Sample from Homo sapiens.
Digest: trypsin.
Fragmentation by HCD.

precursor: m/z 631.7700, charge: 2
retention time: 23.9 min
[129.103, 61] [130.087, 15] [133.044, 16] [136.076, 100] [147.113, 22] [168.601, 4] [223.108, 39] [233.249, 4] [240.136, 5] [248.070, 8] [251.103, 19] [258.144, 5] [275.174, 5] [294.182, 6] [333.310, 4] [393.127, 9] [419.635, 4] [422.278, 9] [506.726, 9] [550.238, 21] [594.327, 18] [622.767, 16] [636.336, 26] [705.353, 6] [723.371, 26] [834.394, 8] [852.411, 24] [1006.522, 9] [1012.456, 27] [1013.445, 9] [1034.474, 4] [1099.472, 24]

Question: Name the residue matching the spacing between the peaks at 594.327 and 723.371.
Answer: Between the peaks lies a gap of 129.044, matching glutamate (E), for which the residue mass is 129.043.

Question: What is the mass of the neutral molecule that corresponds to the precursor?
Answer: 1261.525 Da, calculated as (m/z − 1.00728) × 2.

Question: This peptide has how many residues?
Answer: 10 residues long.

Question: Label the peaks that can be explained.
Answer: {"immonium Y": 136.08, "y1-H2O": 129.10, "a2": 223.11, "y6": 723.37, "y7": 852.41, "y9": 1099.47, "y1": 147.11, "y9^2+": 550.24, "b2": 251.10, "y5": 594.33, "immonium C(cam)": 133.04, "p-H2O^2+": 622.77, "y1-NH3": 130.09, "y3": 422.28, "y8^2+": 506.73, "b3-H2O": 393.13, "int(SC[Carbamidomethyl])": 248.07, "y7-H2O": 834.39, "y2": 294.18, "y6-H2O": 705.35}

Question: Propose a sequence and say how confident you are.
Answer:
- YSC[Carbamidomethyl]Q[Deamidated]EGDKFK [good, 90%]

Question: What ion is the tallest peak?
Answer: The peak at m/z 136.076 is immonium Y: the immonium ion of tyrosine.

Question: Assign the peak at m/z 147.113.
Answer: m/z 147.113 represents y1, namely the last residue (K), charge 1+.